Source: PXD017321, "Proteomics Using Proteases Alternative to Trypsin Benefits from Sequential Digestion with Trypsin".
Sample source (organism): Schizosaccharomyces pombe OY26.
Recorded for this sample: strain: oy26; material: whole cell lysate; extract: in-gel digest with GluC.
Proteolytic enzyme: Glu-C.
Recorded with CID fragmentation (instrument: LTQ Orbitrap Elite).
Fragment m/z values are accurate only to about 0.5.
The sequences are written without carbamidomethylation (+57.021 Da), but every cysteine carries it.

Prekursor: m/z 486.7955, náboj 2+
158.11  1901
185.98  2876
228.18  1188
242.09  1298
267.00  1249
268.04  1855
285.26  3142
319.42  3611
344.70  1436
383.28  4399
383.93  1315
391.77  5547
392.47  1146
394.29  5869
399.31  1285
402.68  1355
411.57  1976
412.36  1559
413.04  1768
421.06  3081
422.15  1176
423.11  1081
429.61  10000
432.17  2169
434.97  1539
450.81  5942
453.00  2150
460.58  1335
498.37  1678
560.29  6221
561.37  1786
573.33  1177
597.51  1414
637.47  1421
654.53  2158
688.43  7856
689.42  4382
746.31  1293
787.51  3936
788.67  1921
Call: NAVKKIKGD
Estimated confidence: confident, 99%
Other candidates: none
Cleavages seen: 6 of 8 | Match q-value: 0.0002 | From protein: Uncharacterized protein C1442.05c (SPCC1442.05c, O94578) | Species: Schizosaccharomyces pombe
Peaks accounted for:
158.11: a2+
185.98: b2+
267.00: b3-H2O+
268.04: b3-NH3+
285.26: b3+
344.70: y6++
391.77: b7++
394.29: y7++
432.17: y4+
560.29: y5+
561.37: y5+ iso1
637.47: b6-NH3+
654.53: b6+
688.43: y6+
689.42: y6+ iso1
787.51: y7+
788.67: y7+ iso1